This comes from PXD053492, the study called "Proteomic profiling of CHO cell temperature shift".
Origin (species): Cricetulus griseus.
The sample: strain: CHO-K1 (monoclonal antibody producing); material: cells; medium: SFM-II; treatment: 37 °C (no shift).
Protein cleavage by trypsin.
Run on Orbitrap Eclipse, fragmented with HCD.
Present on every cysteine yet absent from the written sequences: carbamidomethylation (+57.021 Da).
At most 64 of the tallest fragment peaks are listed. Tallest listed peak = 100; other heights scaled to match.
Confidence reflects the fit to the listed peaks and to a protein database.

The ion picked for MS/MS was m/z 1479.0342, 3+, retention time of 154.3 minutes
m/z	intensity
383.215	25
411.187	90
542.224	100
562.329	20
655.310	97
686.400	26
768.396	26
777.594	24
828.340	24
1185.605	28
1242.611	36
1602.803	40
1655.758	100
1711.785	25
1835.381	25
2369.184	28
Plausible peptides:
* Q(-17.03)ALDMILDLEPDEELEDNPNQSDLIEQAAEMLYGLIHAR, probability 0.25
* QALDMILDLEPDEELEDN(-17.03)PNQSDLIEQAAEMLYGLIHAR, probability 0.05
Too few site-determining ions to place the modification firmly.
Observed mass: 4434.081 Da
Annotated peaks, taking the likeliest candidate: 383.215 y3 | 2369.184 y21 | 1655.758 y29 2+ | 411.187 b4 | 542.224 b5 | 655.310 b6 | 768.396 b7 | 1185.605 y10-NH3 | 1711.785 y30-NH3 2+